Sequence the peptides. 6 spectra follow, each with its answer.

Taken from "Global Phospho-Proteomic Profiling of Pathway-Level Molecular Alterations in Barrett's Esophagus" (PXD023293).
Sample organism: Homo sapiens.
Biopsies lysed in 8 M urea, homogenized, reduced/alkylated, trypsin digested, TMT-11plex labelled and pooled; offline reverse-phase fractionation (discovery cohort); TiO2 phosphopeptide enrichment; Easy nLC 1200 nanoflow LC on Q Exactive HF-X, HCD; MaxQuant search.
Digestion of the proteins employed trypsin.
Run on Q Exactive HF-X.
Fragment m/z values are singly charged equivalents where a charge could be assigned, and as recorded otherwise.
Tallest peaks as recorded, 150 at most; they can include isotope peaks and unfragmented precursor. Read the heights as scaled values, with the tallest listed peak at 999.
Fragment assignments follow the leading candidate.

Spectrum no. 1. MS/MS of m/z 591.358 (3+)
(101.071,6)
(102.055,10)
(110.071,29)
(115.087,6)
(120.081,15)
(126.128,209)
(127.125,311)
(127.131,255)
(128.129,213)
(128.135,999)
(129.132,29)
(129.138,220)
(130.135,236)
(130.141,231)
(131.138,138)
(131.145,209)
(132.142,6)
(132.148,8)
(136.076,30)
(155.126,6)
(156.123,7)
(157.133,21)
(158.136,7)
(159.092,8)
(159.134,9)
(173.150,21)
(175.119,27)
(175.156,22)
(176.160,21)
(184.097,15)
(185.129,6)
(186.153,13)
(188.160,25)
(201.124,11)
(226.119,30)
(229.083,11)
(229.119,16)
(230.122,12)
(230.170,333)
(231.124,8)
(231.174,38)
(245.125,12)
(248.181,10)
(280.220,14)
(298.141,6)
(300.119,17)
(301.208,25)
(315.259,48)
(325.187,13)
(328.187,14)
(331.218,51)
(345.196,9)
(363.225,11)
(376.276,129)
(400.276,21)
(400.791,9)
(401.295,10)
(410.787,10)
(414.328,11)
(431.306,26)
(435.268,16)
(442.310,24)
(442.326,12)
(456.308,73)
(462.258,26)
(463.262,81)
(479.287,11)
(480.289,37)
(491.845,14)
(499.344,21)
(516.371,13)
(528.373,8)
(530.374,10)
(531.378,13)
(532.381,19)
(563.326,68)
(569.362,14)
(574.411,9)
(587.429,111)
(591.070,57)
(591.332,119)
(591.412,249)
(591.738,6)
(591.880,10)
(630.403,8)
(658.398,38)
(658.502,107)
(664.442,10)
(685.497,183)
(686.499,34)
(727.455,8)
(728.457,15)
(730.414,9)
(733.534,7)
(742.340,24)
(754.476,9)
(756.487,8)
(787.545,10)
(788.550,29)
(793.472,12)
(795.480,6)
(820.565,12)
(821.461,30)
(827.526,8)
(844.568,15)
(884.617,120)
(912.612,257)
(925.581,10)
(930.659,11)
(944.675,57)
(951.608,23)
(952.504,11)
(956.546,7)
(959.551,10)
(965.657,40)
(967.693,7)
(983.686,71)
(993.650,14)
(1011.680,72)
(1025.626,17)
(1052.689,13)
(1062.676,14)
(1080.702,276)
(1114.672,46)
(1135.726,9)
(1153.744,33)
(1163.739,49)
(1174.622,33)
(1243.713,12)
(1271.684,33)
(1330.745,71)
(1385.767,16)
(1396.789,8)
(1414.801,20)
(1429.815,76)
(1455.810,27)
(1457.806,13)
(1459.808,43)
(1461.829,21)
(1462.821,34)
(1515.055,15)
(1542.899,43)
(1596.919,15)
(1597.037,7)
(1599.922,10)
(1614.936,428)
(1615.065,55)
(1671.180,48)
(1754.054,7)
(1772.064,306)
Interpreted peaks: 376.276 -> y(1) +K[TMT6plex], 733.534 -> y(2) +K[TMT6plex], 820.565 -> y(3) +S, 410.787 -> y(3) 2+, 951.608 -> y(4) +M, 1114.672 -> y(5) +Y, 1243.713 -> y(6) +E, 1330.745 -> y(7) +S, 1429.815 -> y(8) +V, 442.326 -> b(2) +[TMT6plex]-LV, 658.398 -> b(4) +SE, 821.461 -> b(5) +Y, 952.504 -> b(6) +M, 1396.789 -> b(8) +SK[TMT6plex], 315.259 -> a(1), 414.328 -> a(2), 630.403 -> a(4), 793.472 -> a(5), 1772.064 -> p, 102.055 -> imm(E), 136.076 -> imm(Y), 230.170 -> tag ion, 126.128 -> reporter, 127.125 -> reporter, 127.131 -> reporter, 128.129 -> reporter, 128.135 -> reporter, 129.132 -> reporter, 129.138 -> reporter, 130.135 -> reporter, 130.141 -> reporter, 131.138 -> reporter, 131.145 -> reporter, 132.142 -> reporter M+1, 132.148 -> reporter M+1, 231.174 -> tag ion M+1
Peptide: [TMT6plex]-LVSEYMSK[TMT6plex]K[TMT6plex] - 90%

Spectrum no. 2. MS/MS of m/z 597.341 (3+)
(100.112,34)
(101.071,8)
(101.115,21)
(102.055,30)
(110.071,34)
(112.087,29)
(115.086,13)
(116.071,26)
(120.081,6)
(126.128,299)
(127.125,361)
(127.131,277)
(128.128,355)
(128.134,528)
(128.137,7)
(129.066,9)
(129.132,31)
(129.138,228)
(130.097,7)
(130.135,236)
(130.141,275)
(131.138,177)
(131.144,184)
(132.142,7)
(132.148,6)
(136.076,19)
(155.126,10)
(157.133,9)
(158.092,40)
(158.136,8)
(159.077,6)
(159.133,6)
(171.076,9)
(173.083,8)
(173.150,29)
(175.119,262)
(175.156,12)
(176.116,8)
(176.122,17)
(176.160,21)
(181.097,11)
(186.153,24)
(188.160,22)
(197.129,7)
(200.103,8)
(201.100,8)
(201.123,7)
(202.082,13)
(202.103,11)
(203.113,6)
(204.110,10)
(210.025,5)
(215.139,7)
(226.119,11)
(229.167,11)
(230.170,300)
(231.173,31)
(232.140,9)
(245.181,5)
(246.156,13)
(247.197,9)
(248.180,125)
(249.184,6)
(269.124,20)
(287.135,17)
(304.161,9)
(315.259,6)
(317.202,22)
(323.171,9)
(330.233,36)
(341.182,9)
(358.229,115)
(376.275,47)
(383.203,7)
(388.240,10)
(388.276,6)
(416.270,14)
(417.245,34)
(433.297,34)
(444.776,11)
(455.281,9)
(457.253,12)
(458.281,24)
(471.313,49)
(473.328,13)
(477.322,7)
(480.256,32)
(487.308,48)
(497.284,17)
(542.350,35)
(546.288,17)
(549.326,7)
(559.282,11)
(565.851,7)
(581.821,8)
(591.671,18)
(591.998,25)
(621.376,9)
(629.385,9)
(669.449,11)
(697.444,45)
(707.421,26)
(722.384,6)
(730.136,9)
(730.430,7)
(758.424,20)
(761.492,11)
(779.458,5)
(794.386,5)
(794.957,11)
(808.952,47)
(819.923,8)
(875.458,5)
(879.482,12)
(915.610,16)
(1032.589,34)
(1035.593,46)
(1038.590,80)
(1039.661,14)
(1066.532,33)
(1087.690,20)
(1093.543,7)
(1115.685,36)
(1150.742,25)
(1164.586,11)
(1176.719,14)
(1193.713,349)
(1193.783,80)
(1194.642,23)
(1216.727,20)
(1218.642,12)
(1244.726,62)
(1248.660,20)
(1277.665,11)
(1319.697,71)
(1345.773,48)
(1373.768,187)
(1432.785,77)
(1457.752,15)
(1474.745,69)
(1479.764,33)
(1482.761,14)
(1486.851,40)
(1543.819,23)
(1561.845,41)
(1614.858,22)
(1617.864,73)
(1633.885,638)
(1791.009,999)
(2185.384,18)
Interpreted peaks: 175.119 -> y(1) +R, 304.161 -> y(2) +E, 417.245 -> y(3) +I, 546.288 -> y(4) +E, 1032.589 -> y(6) +K[TMT6plex]E, 1248.660 -> y(8) +SE, 1319.697 -> y(9) +A, 1432.785 -> y(10) +I, 358.229 -> b(1) +[TMT6plex]-Q, 471.313 -> b(2) +I, 542.350 -> b(3) +A, 629.385 -> b(4) +S, 758.424 -> b(5) +E, 1115.685 -> b(6) +K[TMT6plex], 1244.726 -> b(7) +E, 1373.768 -> b(8) +E, 1486.851 -> b(9) +I, 158.092 -> y(1)-NH3, 287.135 -> y(2)-NH3, 330.233 -> a(1), 730.430 -> a(5), 1087.690 -> a(6), 1216.727 -> a(7), 1345.773 -> a(8), 101.071 -> imm(Q), 102.055 -> imm(E), 112.087 -> imm(R-NH3), 230.170 -> tag ion, 126.128 -> reporter, 127.125 -> reporter, 127.131 -> reporter, 128.128 -> reporter, 128.134 -> reporter, 128.137 -> reporter, 129.132 -> reporter, 129.138 -> reporter, 130.135 -> reporter, 130.141 -> reporter, 131.138 -> reporter, 131.144 -> reporter, 132.142 -> reporter M+1, 132.148 -> reporter M+1, 176.122 -> y(1) M+1, 231.173 -> tag ion M+1
Peptide: [TMT6plex]-QIASEK[TMT6plex]EEIER - 99%

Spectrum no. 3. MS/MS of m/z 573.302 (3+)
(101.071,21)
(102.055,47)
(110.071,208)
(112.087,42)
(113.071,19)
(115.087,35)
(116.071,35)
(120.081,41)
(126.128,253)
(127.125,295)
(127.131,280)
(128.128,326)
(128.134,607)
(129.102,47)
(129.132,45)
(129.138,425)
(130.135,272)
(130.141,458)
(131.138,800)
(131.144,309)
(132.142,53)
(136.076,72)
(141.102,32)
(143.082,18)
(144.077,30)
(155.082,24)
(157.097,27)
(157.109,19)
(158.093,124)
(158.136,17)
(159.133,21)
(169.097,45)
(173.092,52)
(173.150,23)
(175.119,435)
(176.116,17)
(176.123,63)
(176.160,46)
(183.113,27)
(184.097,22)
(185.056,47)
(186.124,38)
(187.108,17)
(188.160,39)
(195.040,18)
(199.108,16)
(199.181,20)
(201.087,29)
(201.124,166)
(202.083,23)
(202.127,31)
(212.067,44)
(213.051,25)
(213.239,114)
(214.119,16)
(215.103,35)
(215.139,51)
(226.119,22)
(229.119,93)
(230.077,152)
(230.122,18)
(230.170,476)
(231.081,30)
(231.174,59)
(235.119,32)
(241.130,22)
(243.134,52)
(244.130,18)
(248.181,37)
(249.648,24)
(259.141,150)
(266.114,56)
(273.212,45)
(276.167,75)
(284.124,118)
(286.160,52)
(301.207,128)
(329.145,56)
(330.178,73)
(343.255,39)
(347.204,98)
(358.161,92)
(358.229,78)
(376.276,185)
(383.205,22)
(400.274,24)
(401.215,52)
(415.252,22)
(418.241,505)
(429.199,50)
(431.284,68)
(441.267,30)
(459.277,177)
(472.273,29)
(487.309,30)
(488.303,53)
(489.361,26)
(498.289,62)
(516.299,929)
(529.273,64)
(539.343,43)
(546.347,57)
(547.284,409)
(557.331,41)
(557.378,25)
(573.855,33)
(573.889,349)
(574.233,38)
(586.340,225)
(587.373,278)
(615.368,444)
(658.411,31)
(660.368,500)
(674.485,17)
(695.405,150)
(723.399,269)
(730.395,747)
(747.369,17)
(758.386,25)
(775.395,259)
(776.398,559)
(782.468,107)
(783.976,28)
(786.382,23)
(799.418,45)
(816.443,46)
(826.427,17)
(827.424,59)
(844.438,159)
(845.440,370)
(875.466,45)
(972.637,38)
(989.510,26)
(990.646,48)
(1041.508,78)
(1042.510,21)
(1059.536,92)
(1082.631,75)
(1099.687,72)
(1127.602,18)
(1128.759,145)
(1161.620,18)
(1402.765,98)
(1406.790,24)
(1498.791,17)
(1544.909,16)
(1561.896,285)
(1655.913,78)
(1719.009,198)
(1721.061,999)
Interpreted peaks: 175.119 -> y(1) +R, 276.167 -> y(2) +T, 347.204 -> y(3) +A, 418.241 -> y(4) +A, 547.284 -> y(5) +E, 660.368 -> y(6) +L, 775.395 -> y(7) +D, 301.207 -> b(1) +[TMT6plex]-A, 358.229 -> b(2) +G, 459.277 -> b(3) +T, 516.299 -> b(4) +G, 615.368 -> b(5) +V, 730.395 -> b(6) +D, 844.438 -> b(7) +N, 157.109 -> y(1)-H2O, 158.093 -> y(1)-NH3, 259.141 -> y(2)-NH3, 330.178 -> y(3)-NH3, 401.215 -> y(4)-NH3, 529.273 -> y(5)-H2O, 441.267 -> b(3)-H2O, 498.289 -> b(4)-H2O, 826.427 -> b(7)-H2O, 1041.508 -> b(9)-NH3, 273.212 -> a(1), 431.284 -> a(3), 488.303 -> a(4), 587.373 -> a(5), 816.443 -> a(7), 115.087 -> internal-AA-CO, 129.102 -> internal-GV-CO, 143.082 -> internal-AA, 155.082 -> internal-AT-H2O, 157.097 -> internal-GV, 173.092 -> internal-AT, 186.124 -> internal-NV-CO, 187.108 -> internal-VD-CO, 201.087 -> internal-EA, 201.124 -> internal-DL-CO, 202.083 -> internal-DN-CO, 214.119 -> internal-NV, 215.103 -> internal-VD, 215.139 -> internal-LE-CO, 226.119 -> internal-AAT-H2O, 229.119 -> internal-DL, 230.077 -> internal-DN, 243.134 -> internal-LE, 244.130 -> internal-AAT, 329.145 -> internal-VDN, 358.161 -> internal-DLE, 429.199 -> internal-DLEA, 102.055 -> imm(E), 112.087 -> imm(R-NH3), 230.170 -> tag ion, 126.128 -> reporter, 127.125 -> reporter, 127.131 -> reporter, 128.128 -> reporter, 128.134 -> reporter, 129.132 -> reporter, 129.138 -> reporter, 130.135 -> reporter, 130.141 -> reporter, 131.138 -> reporter, 131.144 -> reporter, 132.142 -> reporter M+1, 176.123 -> y(1) M+1, 202.127 -> internal-DL-CO M+1, 230.122 -> internal-DL M+1, 231.081 -> internal-DN M+1, 231.174 -> tag ion M+1, 1042.510 -> b(9)-NH3 M+1
Peptide: [TMT6plex]-AGTGVDNVDLEAATR - 99%

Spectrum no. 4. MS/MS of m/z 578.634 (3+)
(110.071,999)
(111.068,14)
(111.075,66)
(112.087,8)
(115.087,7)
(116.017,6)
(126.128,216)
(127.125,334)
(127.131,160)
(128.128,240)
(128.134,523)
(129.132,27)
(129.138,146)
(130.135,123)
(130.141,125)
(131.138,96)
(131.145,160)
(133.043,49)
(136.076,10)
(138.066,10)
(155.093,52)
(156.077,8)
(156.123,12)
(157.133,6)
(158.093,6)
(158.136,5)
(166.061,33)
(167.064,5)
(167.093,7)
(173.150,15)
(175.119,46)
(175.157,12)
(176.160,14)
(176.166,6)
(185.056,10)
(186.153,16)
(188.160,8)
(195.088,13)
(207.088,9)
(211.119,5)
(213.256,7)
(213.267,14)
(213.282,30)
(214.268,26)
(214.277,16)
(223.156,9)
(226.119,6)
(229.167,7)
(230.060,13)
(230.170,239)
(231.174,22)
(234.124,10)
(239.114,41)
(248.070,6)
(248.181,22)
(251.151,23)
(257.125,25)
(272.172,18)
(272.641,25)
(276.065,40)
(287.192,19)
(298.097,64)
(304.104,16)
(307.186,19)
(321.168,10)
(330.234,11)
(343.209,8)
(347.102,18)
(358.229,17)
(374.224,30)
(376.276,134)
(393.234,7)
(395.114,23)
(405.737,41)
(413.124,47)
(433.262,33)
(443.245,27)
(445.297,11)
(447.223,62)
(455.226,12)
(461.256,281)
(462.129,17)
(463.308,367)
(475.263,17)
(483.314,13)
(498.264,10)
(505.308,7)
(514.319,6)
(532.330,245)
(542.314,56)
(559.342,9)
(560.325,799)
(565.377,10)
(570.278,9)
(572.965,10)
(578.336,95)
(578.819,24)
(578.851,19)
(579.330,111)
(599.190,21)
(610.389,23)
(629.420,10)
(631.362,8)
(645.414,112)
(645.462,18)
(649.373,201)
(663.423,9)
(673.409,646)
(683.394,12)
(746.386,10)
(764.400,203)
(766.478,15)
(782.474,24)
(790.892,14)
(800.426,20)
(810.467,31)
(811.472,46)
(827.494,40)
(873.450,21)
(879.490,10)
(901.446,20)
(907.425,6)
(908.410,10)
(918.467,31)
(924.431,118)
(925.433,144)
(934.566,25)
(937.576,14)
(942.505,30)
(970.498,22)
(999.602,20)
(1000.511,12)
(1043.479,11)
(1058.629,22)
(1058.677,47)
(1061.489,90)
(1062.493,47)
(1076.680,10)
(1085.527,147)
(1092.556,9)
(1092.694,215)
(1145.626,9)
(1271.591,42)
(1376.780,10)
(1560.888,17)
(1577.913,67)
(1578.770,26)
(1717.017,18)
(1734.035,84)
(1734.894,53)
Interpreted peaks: 376.276 -> y(1) +K[TMT6plex], 463.308 -> y(2) +S, 649.373 -> y(4) +AD, 764.400 -> y(5) +D, 924.431 -> y(6) +C[Carbamidomethyl], 1061.489 -> y(7) +H, 287.192 -> b(1) +[TMT6plex]-G, 374.224 -> b(2) +S, 461.256 -> b(3) +S, 560.325 -> b(4) +V, 673.409 -> b(5) +I, 810.467 -> b(6) +H, 405.737 -> b(6) 2+, 970.498 -> b(7) +C[Carbamidomethyl], 1085.527 -> b(8) +D, 1271.591 -> b(10) +AD, 445.297 -> y(2)-H2O, 223.156 -> y(2)-H2O 2+, 631.362 -> y(4)-H2O, 746.386 -> y(5)-H2O, 1043.479 -> y(7)-H2O, 443.245 -> b(3)-H2O, 542.314 -> b(4)-H2O, 433.262 -> a(3), 532.330 -> a(4), 645.414 -> a(5), 782.474 -> a(6), 942.505 -> a(7), 572.965 -> p-NH3 3+, 248.070 -> internal-C[Carbamidomethyl]D-CO, 251.151 -> internal-IH, 276.065 -> internal-C[Carbamidomethyl]D, 298.097 -> internal-HC[Carbamidomethyl], 347.102 -> internal-C[Carbamidomethyl]DA, 413.124 -> internal-HC[Carbamidomethyl]D, 462.129 -> internal-C[Carbamidomethyl]DAD, 110.071 -> imm(H), 133.043 -> imm(C(cam)), 230.170 -> tag ion, 126.128 -> reporter, 127.125 -> reporter, 127.131 -> reporter, 128.128 -> reporter, 128.134 -> reporter, 129.132 -> reporter, 129.138 -> reporter, 130.135 -> reporter, 130.141 -> reporter, 131.138 -> reporter, 131.145 -> reporter, 111.075 -> imm(H) M+1, 231.174 -> tag ion M+1, 1062.493 -> y(7) M+1
Peptide: [TMT6plex]-GSSVIHC[Carbamidomethyl]DADSK[TMT6plex] - 99%

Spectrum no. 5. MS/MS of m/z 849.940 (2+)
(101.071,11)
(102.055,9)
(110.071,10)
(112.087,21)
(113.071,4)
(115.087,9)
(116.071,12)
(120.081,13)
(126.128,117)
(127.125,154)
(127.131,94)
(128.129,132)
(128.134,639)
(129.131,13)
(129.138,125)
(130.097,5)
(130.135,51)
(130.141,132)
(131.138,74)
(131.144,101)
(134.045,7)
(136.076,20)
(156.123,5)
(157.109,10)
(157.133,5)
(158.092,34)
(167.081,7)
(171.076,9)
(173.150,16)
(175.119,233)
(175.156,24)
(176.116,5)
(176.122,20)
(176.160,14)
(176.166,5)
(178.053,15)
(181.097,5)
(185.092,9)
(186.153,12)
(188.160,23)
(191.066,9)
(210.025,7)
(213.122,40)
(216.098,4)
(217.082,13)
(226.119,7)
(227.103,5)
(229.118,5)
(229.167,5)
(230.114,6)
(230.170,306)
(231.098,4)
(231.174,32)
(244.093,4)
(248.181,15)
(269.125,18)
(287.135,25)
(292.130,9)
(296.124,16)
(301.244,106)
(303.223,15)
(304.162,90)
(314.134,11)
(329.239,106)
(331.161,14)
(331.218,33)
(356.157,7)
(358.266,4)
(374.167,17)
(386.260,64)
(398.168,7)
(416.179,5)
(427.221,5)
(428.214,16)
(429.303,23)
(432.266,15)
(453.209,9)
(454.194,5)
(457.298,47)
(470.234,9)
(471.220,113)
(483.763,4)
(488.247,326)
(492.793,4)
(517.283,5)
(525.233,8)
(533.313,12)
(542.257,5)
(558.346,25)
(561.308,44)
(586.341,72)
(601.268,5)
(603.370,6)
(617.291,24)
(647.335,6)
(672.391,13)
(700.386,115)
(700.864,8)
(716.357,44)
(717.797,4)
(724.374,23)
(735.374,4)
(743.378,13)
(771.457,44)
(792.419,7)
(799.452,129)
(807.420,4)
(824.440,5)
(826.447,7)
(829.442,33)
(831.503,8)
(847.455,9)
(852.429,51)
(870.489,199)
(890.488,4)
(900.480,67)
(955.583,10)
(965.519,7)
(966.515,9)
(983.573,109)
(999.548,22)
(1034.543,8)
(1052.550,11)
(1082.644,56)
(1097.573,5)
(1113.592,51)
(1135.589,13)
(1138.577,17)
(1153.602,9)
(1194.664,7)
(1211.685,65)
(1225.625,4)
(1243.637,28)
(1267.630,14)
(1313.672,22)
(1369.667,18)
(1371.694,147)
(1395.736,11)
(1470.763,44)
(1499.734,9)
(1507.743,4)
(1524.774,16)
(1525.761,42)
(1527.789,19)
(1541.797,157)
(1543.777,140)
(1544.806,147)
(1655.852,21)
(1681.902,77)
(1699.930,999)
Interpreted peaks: 175.119 -> y(1) +R, 304.162 -> y(2) +E, 647.335 -> y(5) +TLE, 847.455 -> y(7) +LS, 1138.577 -> y(9) +YQ, 1267.630 -> y(10) +E, 331.218 -> b(1) +[TMT6plex]-T, 432.266 -> b(2) +T, 561.308 -> b(3) +E, 724.374 -> b(4) +Y, 852.429 -> b(5) +Q, 965.519 -> b(6) +L, 1052.550 -> b(7) +S, 1153.602 -> b(8) +T, 1395.736 -> b(10) +LE, 1524.774 -> b(11) +E, 157.109 -> y(1)-H2O, 158.092 -> y(1)-NH3, 287.135 -> y(2)-NH3, 416.179 -> y(3)-NH3, 716.357 -> y(6)-H2O, 829.442 -> y(7)-H2O, 1034.543 -> b(7)-H2O, 1135.589 -> b(8)-H2O, 1507.743 -> b(11)-NH3, 303.223 -> a(1), 533.313 -> a(3), 824.440 -> a(5), 101.071 -> imm(Q), 102.055 -> imm(E), 112.087 -> imm(R-NH3), 136.076 -> imm(Y), 230.170 -> tag ion, 126.128 -> reporter, 127.125 -> reporter, 127.131 -> reporter, 128.129 -> reporter, 128.134 -> reporter, 129.131 -> reporter, 129.138 -> reporter, 130.135 -> reporter, 130.141 -> reporter, 131.138 -> reporter, 131.144 -> reporter, 176.122 -> y(1) M+1, 231.174 -> tag ion M+1
Peptide: [TMT6plex]-TTEYQLSTLEER - 90%

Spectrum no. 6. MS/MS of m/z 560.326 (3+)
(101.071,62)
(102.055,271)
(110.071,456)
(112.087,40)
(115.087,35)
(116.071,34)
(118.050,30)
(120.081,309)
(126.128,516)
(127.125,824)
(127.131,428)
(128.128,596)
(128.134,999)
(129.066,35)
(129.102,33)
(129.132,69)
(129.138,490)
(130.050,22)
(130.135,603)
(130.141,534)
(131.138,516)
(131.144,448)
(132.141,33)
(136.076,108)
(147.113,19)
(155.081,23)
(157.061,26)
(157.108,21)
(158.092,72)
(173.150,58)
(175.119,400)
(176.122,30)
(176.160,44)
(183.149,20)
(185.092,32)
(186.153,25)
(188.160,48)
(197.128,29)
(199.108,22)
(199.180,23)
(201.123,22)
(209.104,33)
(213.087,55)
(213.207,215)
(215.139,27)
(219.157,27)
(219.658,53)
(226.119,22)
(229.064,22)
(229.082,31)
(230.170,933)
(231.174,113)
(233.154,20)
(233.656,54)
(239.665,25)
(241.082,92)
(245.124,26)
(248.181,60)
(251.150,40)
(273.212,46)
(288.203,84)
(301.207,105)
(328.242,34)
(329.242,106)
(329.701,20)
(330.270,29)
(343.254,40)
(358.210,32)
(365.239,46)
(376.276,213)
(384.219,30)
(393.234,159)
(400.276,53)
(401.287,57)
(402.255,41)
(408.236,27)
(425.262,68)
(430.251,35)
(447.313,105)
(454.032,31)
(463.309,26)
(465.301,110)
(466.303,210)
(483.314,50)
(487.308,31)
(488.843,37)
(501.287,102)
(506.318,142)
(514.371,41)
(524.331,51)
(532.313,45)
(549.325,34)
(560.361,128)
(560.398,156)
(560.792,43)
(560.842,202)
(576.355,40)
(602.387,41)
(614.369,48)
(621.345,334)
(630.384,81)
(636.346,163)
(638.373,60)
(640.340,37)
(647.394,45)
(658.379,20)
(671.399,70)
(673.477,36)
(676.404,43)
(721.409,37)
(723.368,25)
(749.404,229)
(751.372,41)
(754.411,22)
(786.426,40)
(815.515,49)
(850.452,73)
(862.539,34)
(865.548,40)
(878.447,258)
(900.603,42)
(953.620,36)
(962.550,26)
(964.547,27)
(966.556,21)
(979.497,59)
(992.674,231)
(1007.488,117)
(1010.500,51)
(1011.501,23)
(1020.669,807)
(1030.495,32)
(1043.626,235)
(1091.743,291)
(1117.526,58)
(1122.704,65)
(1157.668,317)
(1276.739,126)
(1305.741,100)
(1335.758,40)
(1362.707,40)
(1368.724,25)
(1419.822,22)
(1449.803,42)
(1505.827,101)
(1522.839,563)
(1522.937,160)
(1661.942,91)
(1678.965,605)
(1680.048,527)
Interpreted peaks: 175.119 -> y(1) +R, 636.346 -> y(5), 751.372 -> y(6) +D, 1335.758 -> y(9) +K[TMT6plex]NI, 815.515 -> b(3) +[TMT6plex]-NK[TMT6plex]N, 1043.626 -> b(5) +ID, 1157.668 -> b(6) +N, 157.108 -> y(1)-H2O, 158.092 -> y(1)-NH3, 245.124 -> y(2)-NH3, 358.210 -> y(3)-NH3, 673.477 -> a(2), 1678.965 -> p, 112.087 -> imm(R-NH3), 120.081 -> imm(F), 230.170 -> tag ion, 126.128 -> reporter, 127.125 -> reporter, 127.131 -> reporter, 128.128 -> reporter, 128.134 -> reporter, 129.132 -> reporter, 129.138 -> reporter, 130.135 -> reporter, 130.141 -> reporter, 131.138 -> reporter, 131.144 -> reporter, 132.141 -> reporter M+1, 176.122 -> y(1) M+1, 231.174 -> tag ion M+1
Peptide: [TMT6plex]-NK[TMT6plex]NIDNFLSR - 90%